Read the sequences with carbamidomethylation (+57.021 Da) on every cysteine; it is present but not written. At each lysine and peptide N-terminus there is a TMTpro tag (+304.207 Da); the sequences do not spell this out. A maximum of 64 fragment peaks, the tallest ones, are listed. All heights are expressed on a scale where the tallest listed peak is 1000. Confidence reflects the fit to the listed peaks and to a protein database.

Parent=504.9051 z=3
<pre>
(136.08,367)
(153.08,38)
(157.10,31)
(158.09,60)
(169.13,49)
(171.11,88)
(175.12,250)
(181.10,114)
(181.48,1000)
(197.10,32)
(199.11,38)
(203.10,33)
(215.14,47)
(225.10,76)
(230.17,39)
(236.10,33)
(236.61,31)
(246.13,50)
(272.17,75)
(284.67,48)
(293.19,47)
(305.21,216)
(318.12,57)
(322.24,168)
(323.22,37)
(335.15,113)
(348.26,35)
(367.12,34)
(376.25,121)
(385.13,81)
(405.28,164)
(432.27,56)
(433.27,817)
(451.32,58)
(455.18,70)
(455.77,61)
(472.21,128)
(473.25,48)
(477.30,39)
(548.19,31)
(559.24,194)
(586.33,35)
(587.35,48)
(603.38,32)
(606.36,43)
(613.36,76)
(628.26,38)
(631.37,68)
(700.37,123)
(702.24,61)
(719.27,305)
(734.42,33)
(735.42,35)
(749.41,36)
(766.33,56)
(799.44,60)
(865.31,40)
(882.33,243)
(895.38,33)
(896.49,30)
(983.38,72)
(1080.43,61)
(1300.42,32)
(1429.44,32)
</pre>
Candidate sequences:
#1 QPTYCSHCR (secure)
Monoisotopic mass: 1511.6934 Da; Precursor mass error: +0.0 ppm; Share of listed intensity explained: 59%; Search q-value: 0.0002; Precursor neutral mass: 1511.693 Da; Order taken from the database: none
Assigned peaks: {"175.12": "y1+", "335.15": "y2+", "472.21": "y3+", "236.61": "y3++", "559.24": "y4+", "719.27": "y5+", "882.33": "y6+", "983.38": "y7+", "1080.43": "y8+", "433.27": "b1+", "631.37": "b3+", "158.09": "y1-NH3+", "318.12": "y2-NH3+", "455.18": "y3-NH3+", "702.24": "y5-NH3+", "865.31": "y6-NH3+", "613.36": "b3-H2O+", "405.28": "a1+", "603.38": "a3+", "171.11": "internal PT-CO", "181.10": "internal PT-H2O", "197.10": "internal SH-CO", "199.11": "internal PT", "225.10": "internal SH", "367.12": "internal CSH-H2O", "385.13": "internal CSH", "548.19": "internal YCSH", "136.08": "imm(Y)", "305.21": "whole tag"}

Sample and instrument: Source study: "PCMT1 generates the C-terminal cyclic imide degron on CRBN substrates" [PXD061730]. Species in the dataset: Homo sapiens and Mus musculus. Sample details: run type: fraction series; material: hippocampus; tmt channels: wild type and Crbn knockout mice (4 each); fraction: 4. Protease used: trypsin. The mass spectrometer used was Orbitrap Eclipse, with HCD as the fragmentation method.